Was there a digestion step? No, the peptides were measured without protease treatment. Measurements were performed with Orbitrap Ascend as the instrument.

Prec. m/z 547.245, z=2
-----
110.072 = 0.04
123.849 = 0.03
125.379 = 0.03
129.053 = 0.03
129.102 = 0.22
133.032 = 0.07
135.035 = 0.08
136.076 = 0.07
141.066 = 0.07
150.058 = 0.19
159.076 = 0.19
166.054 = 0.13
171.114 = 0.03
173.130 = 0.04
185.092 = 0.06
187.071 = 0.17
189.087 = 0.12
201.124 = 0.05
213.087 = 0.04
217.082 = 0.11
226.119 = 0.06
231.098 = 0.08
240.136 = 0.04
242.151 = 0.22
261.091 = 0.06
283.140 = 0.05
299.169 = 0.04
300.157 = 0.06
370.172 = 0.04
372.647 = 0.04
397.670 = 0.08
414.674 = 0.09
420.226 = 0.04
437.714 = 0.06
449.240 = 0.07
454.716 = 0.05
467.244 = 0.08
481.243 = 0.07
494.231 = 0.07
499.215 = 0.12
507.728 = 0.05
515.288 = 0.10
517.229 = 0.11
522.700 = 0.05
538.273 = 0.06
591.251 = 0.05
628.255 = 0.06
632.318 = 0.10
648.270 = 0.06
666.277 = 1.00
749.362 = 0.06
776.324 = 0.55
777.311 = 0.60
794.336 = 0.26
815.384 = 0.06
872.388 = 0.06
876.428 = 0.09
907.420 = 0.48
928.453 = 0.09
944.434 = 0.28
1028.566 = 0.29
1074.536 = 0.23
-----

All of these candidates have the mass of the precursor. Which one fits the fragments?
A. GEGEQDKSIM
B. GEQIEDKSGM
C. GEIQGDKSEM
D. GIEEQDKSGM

Answer C: GEIQGDKSEM.

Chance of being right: 99%
Fragment matches: y1 = 150.058, a2 = 159.076, b2 = 187.071, internal SE-CO = 189.087, internal SE = 217.082, internal IQ = 242.151, y2-H2O = 261.091, internal IQG = 299.169, b3 = 300.157, y7²⁺ = 397.670, y4 = 494.231, y5-H2O = 591.251, y6-H2O = 648.270, y6 = 666.277, y7-H2O = 776.324, y7-NH3 = 777.311, y7 = 794.336, b8 = 815.384, y8 = 907.420, b9 = 944.434